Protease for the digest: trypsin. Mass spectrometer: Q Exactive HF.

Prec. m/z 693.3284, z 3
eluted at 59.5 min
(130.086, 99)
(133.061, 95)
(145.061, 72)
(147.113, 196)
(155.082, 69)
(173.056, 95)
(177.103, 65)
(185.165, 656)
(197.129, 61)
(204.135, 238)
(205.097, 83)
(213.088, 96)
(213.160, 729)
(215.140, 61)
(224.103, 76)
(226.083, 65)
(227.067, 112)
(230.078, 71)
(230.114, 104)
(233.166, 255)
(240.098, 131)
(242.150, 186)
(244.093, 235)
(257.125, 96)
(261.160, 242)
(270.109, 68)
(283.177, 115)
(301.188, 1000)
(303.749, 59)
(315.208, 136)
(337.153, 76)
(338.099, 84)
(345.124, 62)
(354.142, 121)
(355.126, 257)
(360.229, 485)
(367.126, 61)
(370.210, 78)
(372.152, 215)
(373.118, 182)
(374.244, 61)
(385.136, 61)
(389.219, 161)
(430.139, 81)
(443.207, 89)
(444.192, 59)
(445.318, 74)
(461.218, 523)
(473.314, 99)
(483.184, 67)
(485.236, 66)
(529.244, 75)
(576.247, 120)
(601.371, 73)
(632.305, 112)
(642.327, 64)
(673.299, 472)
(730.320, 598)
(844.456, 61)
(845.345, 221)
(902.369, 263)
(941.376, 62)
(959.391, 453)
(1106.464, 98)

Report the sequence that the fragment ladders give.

With m/z 693.3284 and charge 3+, the precursor has a neutral mass of 2076.963 Da.

y series, read from the C-terminus, starting from water plus a proton (19.018):
y1 147.113: +128.095 = K
y2 204.135: +57.022 = G
y3 301.188: +97.053 = P
y4 461.218: +160.030 = C(+57.02)
y5 576.247: +115.029 = D
y6 673.299: +97.052 = P
y7 730.320: +57.021 = G
y8 845.345: +115.025 = tentatively D
y9 902.369: +57.024 = G
y10 959.391: +57.022 = G
y11 1106.464: +147.073 = F
End of the y ladder to MH+: 971.51 = residues not identified by this step

b ions read from the N-terminal end; the starting point is a proton (1.007):
b2 213.160: +212.153 = possibly L/I + V
b3 360.229: +147.069 = F
b4 473.314: +113.085 = L/I
b5 601.371: +128.057 = Q
b7 844.456: +243.085 = possibly D + Q, or E + N, or G + W

b 844.456 plus y 1106.464 differs from the neutral mass plus two protons by 128.06 = Q

Together the steps give <gap 212.153>FLQ<gap 243.085>QFGG<gap 115.025>GPDC(cam)PGK, with each open stretch written as its mass. Any L could be I.

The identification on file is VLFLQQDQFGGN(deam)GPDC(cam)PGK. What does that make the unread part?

The gap of 212.153 is VL, calculated 212.152.
The gap of 243.085 is QD, calculated 243.086.
The gap of 115.025 is N(deam), calculated 115.027.
The whole peptide comes to 2076.957 Da, against 2076.963 measured.

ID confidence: 0.99
Assigned peaks: 130.086 y_1-NH3, 145.061 int(GN(deam)-CO), 147.113 y_1, 155.082 int(GP), 173.056 int(GN(deam)), 177.103 int(FG-CO), 185.165 a_2, 204.135 y_2, 205.097 int(FG), 213.088 int(PD), 213.160 b_2, 230.078 int(GGN(deam)), 233.166 int(LF-CO), 242.150 int(LQ), 244.093 int(QD), 257.125 int(QQ), 261.160 int(LF), 270.109 int(N(deam)GP), 283.177 y_3-H2O, 301.188 y_3, 337.153 y_6++, 360.229 b_3, 370.210 int(LQQ), 372.152 int(QQD), 373.118 int(PDC(cam)), 374.244 int(LFL), 385.136 int(N(deam)GPD), 389.219 int(FLQ), 430.139 int(GPDC(cam)), 443.207 y_4-H2O, 444.192 y_4-NH3, 445.318 a_4, 461.218 y_4, 473.314 b_4, 485.236 int(LQQD), 576.247 y_5, 601.371 b_5, 673.299 y_6, 730.320 y_7, 844.456 b_7, 845.345 y_8, 902.369 y_9, 941.376 y_10-H2O, 959.391 y_10, 1106.464 y_11